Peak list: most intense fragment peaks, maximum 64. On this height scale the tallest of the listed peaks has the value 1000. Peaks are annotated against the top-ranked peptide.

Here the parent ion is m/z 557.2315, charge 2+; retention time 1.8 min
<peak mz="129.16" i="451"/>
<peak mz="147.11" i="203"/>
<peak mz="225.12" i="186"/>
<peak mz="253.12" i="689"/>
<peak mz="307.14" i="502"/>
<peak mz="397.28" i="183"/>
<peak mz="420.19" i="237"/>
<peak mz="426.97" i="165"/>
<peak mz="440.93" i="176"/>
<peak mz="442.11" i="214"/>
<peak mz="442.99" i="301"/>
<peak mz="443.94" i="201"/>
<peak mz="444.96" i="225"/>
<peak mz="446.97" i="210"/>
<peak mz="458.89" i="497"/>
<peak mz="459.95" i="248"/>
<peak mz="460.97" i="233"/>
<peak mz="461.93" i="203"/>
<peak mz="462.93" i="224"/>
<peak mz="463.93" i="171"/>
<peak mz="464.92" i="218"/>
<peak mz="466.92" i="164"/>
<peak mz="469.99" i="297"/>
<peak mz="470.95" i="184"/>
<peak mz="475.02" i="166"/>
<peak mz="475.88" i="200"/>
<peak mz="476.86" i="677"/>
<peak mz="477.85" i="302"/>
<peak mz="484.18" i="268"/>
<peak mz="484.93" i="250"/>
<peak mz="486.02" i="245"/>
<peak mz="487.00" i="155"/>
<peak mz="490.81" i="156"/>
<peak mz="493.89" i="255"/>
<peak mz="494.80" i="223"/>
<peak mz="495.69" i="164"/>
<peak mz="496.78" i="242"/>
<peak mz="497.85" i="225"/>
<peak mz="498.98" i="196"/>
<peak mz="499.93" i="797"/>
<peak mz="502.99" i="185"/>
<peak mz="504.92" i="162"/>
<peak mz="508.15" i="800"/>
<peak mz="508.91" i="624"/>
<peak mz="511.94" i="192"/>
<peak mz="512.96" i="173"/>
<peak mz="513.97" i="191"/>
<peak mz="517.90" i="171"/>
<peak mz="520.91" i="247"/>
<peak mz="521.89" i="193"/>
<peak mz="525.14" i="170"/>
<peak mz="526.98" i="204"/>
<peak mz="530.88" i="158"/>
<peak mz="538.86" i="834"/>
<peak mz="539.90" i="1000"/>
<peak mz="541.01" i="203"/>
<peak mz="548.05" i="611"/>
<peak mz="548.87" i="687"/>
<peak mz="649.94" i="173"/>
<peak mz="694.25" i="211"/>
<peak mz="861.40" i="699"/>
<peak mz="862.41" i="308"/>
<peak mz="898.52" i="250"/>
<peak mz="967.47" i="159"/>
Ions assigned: 147.11 -> y(1) | 307.14 -> y(2) | 420.19 -> y(3) | 861.40 -> y(7) | 499.93 -> y(8)++ | 253.12 -> b(2) | 469.99 -> b(4) | 694.25 -> b(6) | 967.47 -> b(8) | 129.16 -> y(1)-H2O | 225.12 -> a(2) | 548.05 -> parent-H2O++ | 862.41 -> y(7) 13C
Match: DHGC(cam)SHIC(cam)K
Confidence: 0.99
Other possibilities: none
Chemical formula: C43H68N16O15S2
Monoisotopic mass: 1112.4491 Da
Precursor error: -0.6 ppm
Protein: Signal peptide, CUB and EGF-like domain-containing protein 2 (SCUBE2, Q9NQ36)
Protein positions: 181-189
Observed mass: 1112.448 Da

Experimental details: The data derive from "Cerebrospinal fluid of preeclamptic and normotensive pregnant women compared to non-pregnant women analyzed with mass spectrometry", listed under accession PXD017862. Origin (species): Homo sapiens. The study asks whether pregnancy-related proteins in cerebrospinal fluid are associated with preeclampsia. CSF collected at spinal anesthesia from preeclamptic women, normotensive pregnant women and non-pregnant women was compared by label-free proteomics. Conditions of this sample: material: cerebrospinal fluid; clinical group: preeclampsia. Proteins were subjected to digestion with trypsin. Spectrometer: Orbitrap Fusion Lumos. MS2 resolution: low (0.5 m/z tolerance).